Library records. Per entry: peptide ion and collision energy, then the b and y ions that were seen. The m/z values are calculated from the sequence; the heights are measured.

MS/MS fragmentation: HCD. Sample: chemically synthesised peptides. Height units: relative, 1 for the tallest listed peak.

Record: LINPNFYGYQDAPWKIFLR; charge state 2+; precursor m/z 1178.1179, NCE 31
175.119 = 0.277 y1
227.175 = 0.319 b2
288.203 = 0.128 y2
341.218 = 0.340 b3
435.271 = 0.532 y3
438.271 = 0.043 b4
548.355 = 0.362 y4
552.314 = 0.064 b5
676.450 = 0.149 y5
699.382 = 0.170 b6
747.399 = 0.085 y12(2+)
828.930 = 0.085 y13(2+)
862.446 = 0.085 b7
902.464 = 0.170 y14(2+)
919.467 = 0.043 b8
959.583 = 0.596 y7
1008.012 = 1.000 y16(2+)
1030.620 = 0.787 y8
1065.034 = 0.383 y17(2+)
1145.647 = 0.277 y9
1273.705 = 0.277 y10
1325.616 = 0.021 b11
1436.769 = 0.128 y11
1493.790 = 0.426 y12
1656.853 = 0.192 y13
1803.922 = 0.021 y14

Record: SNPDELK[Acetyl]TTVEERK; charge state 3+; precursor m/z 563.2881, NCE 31
147.113 = 0.030 y1
202.082 = 0.220 b2
303.214 = 0.060 y2
330.687 = 0.020 y5(2+)
381.211 = 0.030 y6(2+)
431.735 = 0.030 y7(2+)
432.257 = 0.080 y3
516.788 = 0.070 y8(2+)
561.299 = 0.180 y4
573.330 = 0.070 y9(2+)
637.851 = 0.130 y10(2+)
660.367 = 0.120 y5
695.365 = 0.200 y11(2+)
743.891 = 1.000 y12(2+)
761.415 = 0.160 y6
862.463 = 0.290 y7
1032.568 = 0.160 y8
1145.652 = 0.050 y9
1274.695 = 0.020 y10
1389.722 = 0.020 y11

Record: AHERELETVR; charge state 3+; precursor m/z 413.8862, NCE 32
175.119 = 0.437 y1
209.103 = 0.379 b2
274.187 = 0.092 y2
375.235 = 0.161 y3
451.756 = 0.184 y7(2+)
504.278 = 0.207 y4
516.278 = 1.000 y8(2+)
584.807 = 0.310 y9(2+)
617.362 = 0.092 y5
746.404 = 0.092 y6

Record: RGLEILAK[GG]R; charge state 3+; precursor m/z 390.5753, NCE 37
175.119 = 0.240 y1
214.130 = 0.030 b2
327.214 = 0.210 b3
417.257 = 0.110 y2
456.257 = 1.000 b4
488.294 = 0.500 y3
569.341 = 0.230 b5
601.378 = 0.320 y4
682.425 = 0.020 b6
714.462 = 0.030 y5

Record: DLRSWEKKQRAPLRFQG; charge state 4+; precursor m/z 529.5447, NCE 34
385.219 = 0.105 b3
400.904 = 0.105 y10(3+)
443.246 = 0.105 b10(3+)
443.602 = 0.474 y11(3+)
466.925 = 0.053 b11(3+)
472.251 = 0.105 b4
472.775 = 0.053 y8(2+)
522.285 = 0.105 b8(2+)
536.804 = 0.579 y9(2+)
577.653 = 0.105 y14(3+)
600.852 = 1.000 y10(2+)
629.687 = 0.105 y15(3+)
658.331 = 0.211 b5
664.899 = 0.474 y11(2+)
717.404 = 0.105 y6
729.420 = 0.158 y12(2+)
787.373 = 0.211 b6

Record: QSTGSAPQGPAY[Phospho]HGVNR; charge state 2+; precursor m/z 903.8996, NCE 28
175.119 = 0.070 y1
289.162 = 0.070 y2
445.252 = 0.100 y4
532.236 = 0.040 b6
582.311 = 0.130 y5
638.285 = 1.000 y11(2+)
673.804 = 0.190 y12(2+)
717.320 = 0.030 y13(2+)
745.830 = 0.110 y14(2+)
796.354 = 0.160 y15(2+)
825.340 = 0.080 y6
839.870 = 0.070 y16(2+)
993.430 = 0.230 y8
1050.452 = 0.330 y9
1275.563 = 0.690 y11
1346.600 = 0.070 y12
1490.654 = 0.030 y14